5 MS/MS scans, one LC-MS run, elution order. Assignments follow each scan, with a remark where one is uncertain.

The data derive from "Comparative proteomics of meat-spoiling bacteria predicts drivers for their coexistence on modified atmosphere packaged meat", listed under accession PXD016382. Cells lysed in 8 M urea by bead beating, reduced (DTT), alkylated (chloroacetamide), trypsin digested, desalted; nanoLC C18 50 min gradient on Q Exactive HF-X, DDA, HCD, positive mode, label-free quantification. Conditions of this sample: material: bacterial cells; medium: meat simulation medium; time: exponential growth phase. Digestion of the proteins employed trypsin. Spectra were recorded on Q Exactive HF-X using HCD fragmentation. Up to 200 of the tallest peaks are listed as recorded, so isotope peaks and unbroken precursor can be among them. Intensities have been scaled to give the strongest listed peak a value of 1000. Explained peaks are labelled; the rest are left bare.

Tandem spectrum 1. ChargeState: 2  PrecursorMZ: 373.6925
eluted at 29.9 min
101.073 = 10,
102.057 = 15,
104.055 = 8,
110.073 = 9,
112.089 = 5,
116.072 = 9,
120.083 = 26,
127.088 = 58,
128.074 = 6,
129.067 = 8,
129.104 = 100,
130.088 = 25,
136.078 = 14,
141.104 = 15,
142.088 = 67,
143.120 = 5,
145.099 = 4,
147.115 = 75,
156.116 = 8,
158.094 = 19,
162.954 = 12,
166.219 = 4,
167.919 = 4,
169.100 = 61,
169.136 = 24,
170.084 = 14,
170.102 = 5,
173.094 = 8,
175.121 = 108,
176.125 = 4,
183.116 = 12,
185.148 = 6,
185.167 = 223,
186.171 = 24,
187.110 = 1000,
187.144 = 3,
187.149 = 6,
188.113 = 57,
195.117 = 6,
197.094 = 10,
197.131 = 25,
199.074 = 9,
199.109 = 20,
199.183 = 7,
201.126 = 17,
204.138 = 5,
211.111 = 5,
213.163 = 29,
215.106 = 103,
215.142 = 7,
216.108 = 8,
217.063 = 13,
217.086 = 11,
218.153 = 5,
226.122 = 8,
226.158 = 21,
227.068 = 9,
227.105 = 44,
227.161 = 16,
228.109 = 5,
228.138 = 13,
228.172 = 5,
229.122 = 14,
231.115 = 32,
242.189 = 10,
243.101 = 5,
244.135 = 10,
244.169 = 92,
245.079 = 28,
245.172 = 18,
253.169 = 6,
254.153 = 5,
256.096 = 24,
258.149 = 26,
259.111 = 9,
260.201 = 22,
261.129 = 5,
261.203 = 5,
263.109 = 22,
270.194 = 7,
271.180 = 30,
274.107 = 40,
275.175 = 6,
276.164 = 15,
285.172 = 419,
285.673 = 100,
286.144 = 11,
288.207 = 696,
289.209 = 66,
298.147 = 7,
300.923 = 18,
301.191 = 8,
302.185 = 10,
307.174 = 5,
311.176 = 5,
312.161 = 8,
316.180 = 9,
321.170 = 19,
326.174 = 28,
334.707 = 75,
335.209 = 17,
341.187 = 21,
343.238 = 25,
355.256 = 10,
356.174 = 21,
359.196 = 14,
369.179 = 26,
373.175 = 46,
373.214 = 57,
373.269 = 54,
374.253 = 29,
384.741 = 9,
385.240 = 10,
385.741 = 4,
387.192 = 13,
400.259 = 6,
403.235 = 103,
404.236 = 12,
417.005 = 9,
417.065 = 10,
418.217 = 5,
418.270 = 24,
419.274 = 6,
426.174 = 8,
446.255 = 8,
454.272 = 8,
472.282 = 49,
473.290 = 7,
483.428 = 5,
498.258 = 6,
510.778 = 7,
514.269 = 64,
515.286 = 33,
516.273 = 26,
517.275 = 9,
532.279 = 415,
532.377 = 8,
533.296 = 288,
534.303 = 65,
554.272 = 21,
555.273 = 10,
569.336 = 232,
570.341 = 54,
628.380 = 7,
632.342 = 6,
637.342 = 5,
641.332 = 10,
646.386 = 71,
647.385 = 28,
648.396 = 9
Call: none found

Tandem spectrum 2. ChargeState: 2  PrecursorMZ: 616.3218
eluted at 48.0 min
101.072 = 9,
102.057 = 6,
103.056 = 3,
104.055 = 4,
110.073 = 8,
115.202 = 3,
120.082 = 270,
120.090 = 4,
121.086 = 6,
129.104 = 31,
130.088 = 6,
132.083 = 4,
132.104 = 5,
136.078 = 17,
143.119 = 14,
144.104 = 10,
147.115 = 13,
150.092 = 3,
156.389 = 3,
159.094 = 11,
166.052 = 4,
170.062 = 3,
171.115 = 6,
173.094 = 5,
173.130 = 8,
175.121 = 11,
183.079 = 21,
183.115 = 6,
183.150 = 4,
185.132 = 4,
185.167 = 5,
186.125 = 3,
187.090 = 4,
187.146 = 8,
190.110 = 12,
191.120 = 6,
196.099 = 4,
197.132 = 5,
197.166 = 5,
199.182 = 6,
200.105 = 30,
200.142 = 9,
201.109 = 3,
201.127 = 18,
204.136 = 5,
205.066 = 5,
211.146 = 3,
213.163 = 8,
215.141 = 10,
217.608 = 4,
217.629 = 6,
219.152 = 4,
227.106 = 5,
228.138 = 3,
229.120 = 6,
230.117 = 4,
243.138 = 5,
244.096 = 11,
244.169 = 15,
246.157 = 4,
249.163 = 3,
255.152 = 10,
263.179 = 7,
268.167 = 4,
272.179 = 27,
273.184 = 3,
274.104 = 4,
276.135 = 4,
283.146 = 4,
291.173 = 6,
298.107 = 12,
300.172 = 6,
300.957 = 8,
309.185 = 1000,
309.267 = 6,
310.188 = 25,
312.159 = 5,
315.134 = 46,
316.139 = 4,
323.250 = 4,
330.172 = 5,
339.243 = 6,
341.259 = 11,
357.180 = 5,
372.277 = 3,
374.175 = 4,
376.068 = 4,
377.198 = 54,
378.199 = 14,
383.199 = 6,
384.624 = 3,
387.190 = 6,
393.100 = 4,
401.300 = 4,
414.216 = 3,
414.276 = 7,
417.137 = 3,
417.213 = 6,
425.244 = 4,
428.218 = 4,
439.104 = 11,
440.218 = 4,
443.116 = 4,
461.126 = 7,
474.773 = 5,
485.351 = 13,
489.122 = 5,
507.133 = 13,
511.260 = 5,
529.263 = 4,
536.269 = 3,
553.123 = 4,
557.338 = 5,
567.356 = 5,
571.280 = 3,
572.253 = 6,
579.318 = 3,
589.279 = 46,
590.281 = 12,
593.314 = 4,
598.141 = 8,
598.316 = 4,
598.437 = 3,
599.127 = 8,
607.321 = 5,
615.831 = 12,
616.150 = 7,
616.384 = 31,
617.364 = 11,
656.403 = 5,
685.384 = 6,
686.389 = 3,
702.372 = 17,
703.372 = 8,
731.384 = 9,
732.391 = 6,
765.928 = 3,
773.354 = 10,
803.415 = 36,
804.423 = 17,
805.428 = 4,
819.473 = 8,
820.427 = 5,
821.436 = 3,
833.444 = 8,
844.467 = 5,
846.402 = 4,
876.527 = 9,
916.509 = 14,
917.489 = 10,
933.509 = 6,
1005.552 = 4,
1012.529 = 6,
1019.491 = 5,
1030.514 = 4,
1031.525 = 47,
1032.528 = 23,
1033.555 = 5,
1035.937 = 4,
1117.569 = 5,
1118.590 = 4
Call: no peptide assigned

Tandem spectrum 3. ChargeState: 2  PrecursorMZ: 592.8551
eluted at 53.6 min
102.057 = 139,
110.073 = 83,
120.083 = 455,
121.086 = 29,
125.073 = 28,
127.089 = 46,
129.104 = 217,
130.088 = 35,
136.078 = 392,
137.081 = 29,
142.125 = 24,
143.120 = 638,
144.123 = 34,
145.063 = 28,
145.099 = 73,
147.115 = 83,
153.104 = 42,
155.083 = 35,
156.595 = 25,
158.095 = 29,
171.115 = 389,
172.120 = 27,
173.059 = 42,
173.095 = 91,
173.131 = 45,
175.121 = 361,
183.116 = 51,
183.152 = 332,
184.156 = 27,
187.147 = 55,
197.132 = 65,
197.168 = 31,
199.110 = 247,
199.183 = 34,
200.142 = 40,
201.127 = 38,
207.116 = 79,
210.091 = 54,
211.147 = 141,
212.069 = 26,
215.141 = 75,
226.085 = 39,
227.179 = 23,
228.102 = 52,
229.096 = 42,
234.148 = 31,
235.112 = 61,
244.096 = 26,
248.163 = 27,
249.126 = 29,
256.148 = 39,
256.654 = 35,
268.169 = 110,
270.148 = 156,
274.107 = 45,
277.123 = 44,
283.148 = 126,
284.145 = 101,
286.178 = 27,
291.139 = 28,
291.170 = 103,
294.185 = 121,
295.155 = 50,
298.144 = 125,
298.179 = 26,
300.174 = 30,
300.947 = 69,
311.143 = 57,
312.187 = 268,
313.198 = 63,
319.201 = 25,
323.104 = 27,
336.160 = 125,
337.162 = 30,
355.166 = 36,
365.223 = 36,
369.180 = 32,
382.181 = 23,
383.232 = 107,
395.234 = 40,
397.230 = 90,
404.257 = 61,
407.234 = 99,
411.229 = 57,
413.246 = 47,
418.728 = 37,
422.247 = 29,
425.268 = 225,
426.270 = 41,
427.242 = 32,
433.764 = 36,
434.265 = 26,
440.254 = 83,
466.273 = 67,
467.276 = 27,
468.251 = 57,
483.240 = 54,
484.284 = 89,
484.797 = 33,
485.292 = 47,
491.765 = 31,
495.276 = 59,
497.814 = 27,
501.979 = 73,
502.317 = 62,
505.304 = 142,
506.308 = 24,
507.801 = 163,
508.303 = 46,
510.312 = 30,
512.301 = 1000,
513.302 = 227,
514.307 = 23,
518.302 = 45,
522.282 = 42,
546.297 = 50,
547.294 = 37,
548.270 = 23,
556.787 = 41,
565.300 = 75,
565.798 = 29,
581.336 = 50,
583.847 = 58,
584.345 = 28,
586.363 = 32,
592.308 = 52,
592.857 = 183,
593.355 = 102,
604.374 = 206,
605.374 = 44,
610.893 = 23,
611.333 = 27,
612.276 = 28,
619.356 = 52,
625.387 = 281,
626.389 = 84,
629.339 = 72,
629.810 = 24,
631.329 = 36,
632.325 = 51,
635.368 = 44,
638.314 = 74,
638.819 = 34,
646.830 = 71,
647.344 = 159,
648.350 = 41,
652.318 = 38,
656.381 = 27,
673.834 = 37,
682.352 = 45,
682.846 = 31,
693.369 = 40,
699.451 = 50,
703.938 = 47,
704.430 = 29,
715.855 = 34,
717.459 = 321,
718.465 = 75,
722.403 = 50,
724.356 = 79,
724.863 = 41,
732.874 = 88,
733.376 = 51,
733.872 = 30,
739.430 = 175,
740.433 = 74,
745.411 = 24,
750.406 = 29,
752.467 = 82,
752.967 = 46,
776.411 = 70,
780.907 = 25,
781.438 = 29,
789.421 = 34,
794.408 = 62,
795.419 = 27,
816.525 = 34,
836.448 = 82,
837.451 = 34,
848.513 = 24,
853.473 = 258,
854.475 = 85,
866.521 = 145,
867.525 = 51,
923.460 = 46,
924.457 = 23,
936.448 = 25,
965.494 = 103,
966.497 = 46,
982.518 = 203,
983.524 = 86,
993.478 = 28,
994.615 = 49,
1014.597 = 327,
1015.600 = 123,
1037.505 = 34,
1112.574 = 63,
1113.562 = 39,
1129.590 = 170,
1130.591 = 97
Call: none found

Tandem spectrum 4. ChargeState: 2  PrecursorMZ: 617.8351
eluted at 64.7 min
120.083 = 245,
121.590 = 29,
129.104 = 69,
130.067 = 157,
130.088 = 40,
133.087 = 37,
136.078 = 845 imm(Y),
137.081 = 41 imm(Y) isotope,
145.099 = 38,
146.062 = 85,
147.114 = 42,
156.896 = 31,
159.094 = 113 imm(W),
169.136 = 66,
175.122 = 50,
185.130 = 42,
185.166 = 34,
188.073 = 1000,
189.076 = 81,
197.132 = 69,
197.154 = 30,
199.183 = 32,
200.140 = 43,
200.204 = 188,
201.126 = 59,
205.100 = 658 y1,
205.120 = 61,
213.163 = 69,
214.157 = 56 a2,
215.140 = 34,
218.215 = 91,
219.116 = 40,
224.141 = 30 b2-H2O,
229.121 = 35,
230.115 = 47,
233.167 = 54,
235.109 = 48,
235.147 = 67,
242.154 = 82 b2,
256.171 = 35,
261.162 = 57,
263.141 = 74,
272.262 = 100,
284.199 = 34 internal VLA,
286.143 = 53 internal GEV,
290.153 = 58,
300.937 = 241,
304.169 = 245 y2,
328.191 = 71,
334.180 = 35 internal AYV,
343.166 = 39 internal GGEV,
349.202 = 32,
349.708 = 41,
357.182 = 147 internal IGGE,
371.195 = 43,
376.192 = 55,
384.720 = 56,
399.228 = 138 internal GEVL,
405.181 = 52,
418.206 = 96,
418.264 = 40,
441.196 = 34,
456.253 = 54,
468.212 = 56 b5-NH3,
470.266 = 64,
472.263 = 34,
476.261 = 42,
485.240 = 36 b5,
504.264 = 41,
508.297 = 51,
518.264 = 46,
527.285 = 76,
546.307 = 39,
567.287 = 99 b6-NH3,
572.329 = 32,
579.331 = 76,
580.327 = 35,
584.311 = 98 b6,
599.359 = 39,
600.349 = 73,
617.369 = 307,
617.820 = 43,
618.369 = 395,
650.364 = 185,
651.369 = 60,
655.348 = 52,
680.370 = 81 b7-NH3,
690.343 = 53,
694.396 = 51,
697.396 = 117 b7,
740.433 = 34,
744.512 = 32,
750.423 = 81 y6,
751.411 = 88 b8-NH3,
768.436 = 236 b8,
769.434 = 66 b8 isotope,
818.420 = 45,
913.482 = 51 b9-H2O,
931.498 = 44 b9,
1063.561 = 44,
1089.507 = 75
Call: QIGGEVLAYVW
Match probability: 95%
PTMs: none | Share of listed intensity explained: 37% | Bonds covered: 7 of 10 | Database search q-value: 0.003 | Stretches of unproven order: Q1-I2, G3-E5

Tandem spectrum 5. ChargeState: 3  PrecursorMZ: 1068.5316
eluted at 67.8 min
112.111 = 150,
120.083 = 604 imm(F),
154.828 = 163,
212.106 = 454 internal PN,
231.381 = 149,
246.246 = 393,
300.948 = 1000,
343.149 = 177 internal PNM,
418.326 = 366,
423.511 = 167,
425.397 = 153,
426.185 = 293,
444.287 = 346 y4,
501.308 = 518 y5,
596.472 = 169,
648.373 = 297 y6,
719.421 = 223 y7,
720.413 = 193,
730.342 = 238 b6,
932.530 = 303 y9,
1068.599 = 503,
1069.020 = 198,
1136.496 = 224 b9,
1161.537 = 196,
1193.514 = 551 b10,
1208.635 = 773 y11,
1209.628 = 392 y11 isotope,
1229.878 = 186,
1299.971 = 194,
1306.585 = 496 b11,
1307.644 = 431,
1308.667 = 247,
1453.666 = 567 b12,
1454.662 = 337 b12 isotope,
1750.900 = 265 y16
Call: HMNTVFQDYGLFPNMTVFENVAFGPSIK
Match probability: 90%
PTMs: none | Share of listed intensity explained: 57% | Bonds covered: 11 of 27 | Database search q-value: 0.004 | Stretches of unproven order: H1-F6, Q7-Y9, P13-V17, F18-E19, N20-V21, P25-K28